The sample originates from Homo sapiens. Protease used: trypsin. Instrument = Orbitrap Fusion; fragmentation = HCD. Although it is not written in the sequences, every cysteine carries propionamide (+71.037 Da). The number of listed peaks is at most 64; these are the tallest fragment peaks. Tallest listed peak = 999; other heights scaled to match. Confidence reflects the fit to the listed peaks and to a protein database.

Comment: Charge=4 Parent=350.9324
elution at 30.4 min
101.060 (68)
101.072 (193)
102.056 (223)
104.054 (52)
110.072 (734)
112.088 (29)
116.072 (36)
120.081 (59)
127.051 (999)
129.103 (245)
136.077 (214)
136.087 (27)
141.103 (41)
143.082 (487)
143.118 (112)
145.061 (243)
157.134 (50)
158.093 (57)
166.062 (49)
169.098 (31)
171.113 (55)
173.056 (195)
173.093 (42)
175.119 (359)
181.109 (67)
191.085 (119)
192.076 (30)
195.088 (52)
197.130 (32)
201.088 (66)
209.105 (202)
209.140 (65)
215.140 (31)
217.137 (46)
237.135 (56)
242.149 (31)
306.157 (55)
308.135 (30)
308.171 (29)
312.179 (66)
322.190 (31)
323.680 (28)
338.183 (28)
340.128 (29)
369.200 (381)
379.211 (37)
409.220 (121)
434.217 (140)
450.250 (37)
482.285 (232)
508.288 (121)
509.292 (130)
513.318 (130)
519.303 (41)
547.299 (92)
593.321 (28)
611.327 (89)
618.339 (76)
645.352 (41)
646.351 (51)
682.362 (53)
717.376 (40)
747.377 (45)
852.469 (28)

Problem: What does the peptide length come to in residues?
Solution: Its length is 14 residues.

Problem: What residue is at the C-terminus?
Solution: R (arginine).

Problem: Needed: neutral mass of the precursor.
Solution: 1399.700 Da, which is the difference m/z − 1.00728 multiplied by 4.

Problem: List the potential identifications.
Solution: GDPAHAGLAELGHR (prob. 99%)

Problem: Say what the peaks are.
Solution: y1 = 175.119; y2 = 312.179; y3 = 369.200; y4 = 482.285; y5 = 611.327; y6 = 682.362; y8 = 852.469; b2 = 173.056; y1-NH3 = 158.093; y5-H2O = 593.321; a2 = 145.061; internal AGL = 242.149; internal PAH = 306.157; internal LGH = 308.171; internal HAGL = 379.211; internal PAHAG = 434.217; internal PAHAGL = 547.299; E immonium = 102.056; H immonium = 110.072; R-NH3 immonium = 112.088

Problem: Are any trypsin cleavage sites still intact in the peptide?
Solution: Zero missed sites.

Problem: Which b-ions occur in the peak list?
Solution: b2.

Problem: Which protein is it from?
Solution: Pre-B-cell leukemia transcription factor-interacting protein 1 (PBXIP1, Q96AQ6), residues 422 to 435.